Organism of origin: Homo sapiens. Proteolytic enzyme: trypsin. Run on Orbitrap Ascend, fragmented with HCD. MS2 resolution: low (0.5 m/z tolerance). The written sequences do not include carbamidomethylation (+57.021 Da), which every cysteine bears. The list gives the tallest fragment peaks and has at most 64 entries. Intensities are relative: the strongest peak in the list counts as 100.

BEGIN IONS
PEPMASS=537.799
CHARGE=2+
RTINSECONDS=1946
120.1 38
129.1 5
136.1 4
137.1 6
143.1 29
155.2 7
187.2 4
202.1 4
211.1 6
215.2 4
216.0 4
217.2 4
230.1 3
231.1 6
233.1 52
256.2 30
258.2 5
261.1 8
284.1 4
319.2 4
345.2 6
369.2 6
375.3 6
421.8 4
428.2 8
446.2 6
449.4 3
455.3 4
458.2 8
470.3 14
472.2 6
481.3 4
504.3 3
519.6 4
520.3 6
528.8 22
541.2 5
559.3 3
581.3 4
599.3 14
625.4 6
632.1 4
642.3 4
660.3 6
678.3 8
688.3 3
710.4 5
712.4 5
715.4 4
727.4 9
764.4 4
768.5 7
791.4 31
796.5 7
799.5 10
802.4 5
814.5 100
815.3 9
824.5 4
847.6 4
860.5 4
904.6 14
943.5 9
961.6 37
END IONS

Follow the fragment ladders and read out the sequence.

The precursor m/z of 537.799 at charge 2+ translates to a neutral mass of 1073.583 Da.

From a start of water plus a proton (19.018), the y ions read from the C-terminal end:
y(n) 155.2: +136.2 = residues not identified by this step
y(n) 256.2: +101.0 = T
y(n) 369.2: +113.0 = L/I
y(n) 470.3: +101.1 = T
y(n) 599.3: +129.0 = E
y(n) 727.4: +128.1 = K/Q
y(n) 814.5: +87.1 = S
y(n) 961.6: +147.1 = F
Last y ion to whole peptide (MH+): 113.0 = L/I

From these steps alone: LFS(K/Q)ETLT[136.2 Da]. L stands for leucine or isoleucine, which have the same mass.

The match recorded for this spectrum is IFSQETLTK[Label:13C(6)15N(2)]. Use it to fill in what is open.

K[Label:13C(6)15N(2)] weighs 136.109, for the gap of 136.2.
The peptide's calculated mass is 1073.585 Da.

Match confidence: 99%
Peaks accounted for:
155.2  y(1)
256.2  y(2)
369.2  y(3)
470.3  y(4)
599.3  y(5)
727.4  y(6)
814.5  y(7)
961.6  y(8)
481.3  y(8)²⁺
261.1  b(2)
581.3  y(5)-H2O
710.4  y(6)-NH3
796.5  y(7)-H2O
943.5  y(8)-H2O
458.2  b(4)-H2O
688.3  b(6)-H2O
802.4  b(7)-NH3
233.1  a(2)
678.3  a(6)
791.4  a(7)
528.8  prec-H2O²⁺
120.1  immonium F
815.3  y(7) iso1